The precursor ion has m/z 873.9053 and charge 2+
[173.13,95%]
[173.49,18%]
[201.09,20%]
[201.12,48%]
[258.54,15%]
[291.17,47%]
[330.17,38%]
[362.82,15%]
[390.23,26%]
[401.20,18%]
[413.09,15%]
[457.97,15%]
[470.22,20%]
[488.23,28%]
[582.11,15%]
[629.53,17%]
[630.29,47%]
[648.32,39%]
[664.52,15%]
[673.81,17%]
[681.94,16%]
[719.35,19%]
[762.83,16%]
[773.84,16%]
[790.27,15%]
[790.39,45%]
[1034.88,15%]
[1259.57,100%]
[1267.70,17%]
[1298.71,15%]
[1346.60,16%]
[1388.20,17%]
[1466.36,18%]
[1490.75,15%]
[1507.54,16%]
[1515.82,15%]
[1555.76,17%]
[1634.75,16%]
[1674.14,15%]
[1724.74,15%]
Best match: SLEASPDEQAAEEVGSK - confident
Modified residues: none
Chemical formula: C71H115N19O32
Calculated monoisotopic mass: 1745.7956 Da
Mass error: +0.3 ppm
Bond coverage: 9 of 16
Organism: Chlamydomonas reinhardtii
Observed mass: 1745.796 Da
Residues the ladder does not order: S1-L2, P6-Q9, G15-K17
What each peak is:
ion	m/z
a2	173.13
internal EA	201.09
b2	201.12
y3	291.17
b3	330.17
y4	390.23
b4	401.20
b5-18	470.22
b5	488.23
y12^2+	630.29
y6	648.32
y13^2+	673.81
y7	719.35
y15^2+	773.84
y8	790.39
y12	1259.57
y13	1346.60

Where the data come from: The biological source of the sample is Chlamydomonas reinhardtii. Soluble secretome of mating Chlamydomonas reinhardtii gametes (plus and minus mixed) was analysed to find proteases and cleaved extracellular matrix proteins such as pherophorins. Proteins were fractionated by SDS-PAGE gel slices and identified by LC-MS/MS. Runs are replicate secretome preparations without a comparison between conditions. Cleaved with trypsin. Spectra from Orbitrap Fusion.